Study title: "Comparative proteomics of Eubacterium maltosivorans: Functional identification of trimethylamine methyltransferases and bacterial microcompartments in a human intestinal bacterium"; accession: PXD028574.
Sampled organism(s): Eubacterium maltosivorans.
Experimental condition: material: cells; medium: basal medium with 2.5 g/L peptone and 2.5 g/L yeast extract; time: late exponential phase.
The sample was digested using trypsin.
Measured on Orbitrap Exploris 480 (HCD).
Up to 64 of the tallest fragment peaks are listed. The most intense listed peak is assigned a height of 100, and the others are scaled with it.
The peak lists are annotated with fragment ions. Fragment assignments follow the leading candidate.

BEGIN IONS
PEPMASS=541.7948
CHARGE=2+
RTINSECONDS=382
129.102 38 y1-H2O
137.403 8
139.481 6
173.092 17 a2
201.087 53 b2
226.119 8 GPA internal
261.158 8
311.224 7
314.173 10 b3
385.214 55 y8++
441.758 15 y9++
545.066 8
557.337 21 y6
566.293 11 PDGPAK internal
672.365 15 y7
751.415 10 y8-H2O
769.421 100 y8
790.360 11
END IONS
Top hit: EALPDGPAKGK
Estimated probability: 90%
Theoretical neutral mass: 1081.5768 Da
Mass error: -1.6 ppm
Matched intensity: 88%
Backbone bonds with an ion: 4 of 10
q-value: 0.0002
Protein: Aldehyde ferredoxin oxidoreductase (CPZ25_002030, A0A4P9C438)